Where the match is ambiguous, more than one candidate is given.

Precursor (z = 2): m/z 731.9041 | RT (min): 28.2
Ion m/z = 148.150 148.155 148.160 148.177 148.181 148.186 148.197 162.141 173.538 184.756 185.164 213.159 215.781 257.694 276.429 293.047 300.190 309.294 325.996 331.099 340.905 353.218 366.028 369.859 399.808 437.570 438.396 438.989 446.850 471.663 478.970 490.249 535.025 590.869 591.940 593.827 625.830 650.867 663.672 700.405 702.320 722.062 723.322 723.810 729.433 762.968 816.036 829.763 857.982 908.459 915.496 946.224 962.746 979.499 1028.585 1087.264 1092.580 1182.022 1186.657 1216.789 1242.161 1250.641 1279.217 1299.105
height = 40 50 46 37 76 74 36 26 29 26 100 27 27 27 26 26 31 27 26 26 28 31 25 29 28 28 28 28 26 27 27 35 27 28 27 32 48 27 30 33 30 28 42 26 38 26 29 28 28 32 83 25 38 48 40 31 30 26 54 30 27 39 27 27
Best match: VISALADM[Oxidation]QSKKR (90%)
Chemical formula: C61H111N19O20S
Theoretical neutral mass: 1461.7973 Da
Precursor mass error: -2.5 ppm
Matched intensity: 30%
Backbone bonds with an ion: 5 of 12
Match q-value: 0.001
Source protein: Kinesin-like protein KIF1C (KIF1C, O43896)
Residues: 281-293
Organism: Homo sapiens
Order not shown by the fragments: V1-I2, D7-R13
Annotation: a2 at 185.164, y8-CH4SO at 915.496, y11-CH4SO at 1186.657, y8 at 979.499, y11²⁺ at 625.830, y9-CH4SO at 1028.585, y11 at 1250.641, y6-CH4SO at 729.433, y8²⁺ at 490.249, y7 at 908.459, y11-CH4SO²⁺ at 593.827, b4-H2O at 353.218, b3 at 300.190, y9 at 1092.580, b2 at 213.159

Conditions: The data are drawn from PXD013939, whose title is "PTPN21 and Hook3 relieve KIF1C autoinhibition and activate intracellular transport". The sample analysed here came from Homo sapiens. Crosslinking mass spectrometry of purified recombinant human KIF1C-GFP to probe intramolecular autoinhibitory contacts between motor domain and stalk. KIF1C was crosslinked alone at physiological salt, alone at high salt, or together with the PTPN21 FERM domain, using BS3 or EDC crosslinkers. Experimental condition: material: purified recombinant KIF1C-GFP; treatment: none (KIF1C alone); salt: 150 mM NaCl. Digestion was done with trypsin. Instrument: Orbitrap Fusion.